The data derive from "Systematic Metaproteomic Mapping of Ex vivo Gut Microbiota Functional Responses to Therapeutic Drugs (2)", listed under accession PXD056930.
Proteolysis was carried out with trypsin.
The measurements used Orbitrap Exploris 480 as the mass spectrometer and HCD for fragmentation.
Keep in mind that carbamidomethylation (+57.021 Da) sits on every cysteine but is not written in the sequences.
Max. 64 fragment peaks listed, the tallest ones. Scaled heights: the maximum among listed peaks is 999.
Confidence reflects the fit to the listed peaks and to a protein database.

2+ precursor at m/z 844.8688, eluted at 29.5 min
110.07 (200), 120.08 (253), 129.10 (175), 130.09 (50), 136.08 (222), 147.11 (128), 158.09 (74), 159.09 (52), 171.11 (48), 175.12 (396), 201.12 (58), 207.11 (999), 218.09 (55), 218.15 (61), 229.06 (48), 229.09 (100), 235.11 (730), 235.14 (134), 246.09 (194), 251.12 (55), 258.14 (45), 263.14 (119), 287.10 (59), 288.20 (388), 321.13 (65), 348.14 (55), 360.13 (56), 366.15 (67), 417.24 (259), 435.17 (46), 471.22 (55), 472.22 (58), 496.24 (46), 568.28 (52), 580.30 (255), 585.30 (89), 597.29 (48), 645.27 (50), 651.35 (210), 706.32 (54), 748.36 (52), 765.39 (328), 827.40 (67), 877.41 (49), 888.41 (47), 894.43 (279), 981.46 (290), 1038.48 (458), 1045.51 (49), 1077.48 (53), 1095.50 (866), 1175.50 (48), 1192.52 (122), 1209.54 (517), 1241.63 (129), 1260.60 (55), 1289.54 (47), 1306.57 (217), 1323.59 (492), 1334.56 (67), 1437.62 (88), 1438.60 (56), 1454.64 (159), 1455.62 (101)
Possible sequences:
- SFMNNGGSENAYEIR: 99%
Mods: none
Elemental formula: C70H105N21O26S
Calculated monoisotopic mass: 1687.7260 Da
Explained intensity: 74%
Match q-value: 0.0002
Measured neutral mass: 1687.723 Da
Stretches of unproven order: S1-F2
Peak annotations: imm F = 120.08, imm Y = 136.08, y1-NH3 = 158.09, y1 = 175.12, a2 = 207.11, int. MN-CO = 218.09, int. NN = 229.09, b2 = 235.11, int. MN = 246.09, y2 = 288.20, b3-H2O = 348.14, int. MNN = 360.13, b3 = 366.15, y3 = 417.24, y4 = 580.30, y5 = 651.35, y6-NH3 = 748.36, y6 = 765.39, y7 = 894.43, y8 = 981.46, y9 = 1038.48, y10-H2O = 1077.48, y10 = 1095.50, y11-NH3 = 1192.52, y11 = 1209.54, y12-NH3 = 1306.57, y12 = 1323.59